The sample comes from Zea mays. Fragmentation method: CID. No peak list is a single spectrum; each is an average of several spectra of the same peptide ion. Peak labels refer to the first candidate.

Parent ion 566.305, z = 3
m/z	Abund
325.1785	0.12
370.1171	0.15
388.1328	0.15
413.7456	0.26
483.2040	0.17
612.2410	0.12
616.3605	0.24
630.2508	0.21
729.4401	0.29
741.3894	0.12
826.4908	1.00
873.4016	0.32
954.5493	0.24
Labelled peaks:
mz,ion
325.1785,internal-PLN
370.1171,internal-EEE-H2O
388.1328,internal-EEE
413.7456,y7++
483.2040,b4-H2O+
612.2410,b5-H2O+
616.3605,y5+
630.2508,b5+
729.4401,y6+
826.4908,y7+
954.5493,y9+
Proposed sequence: EIEEELGAPLNILEK
Posterior probability: 90%
Other contenders: none close
Elemental formula: C75H125N17O27 | Monoisotopic mass: 1695.8931 Da | Matched intensity: 87% | Residues the ladder does not order: E1-E5, G7-A8, N11-K15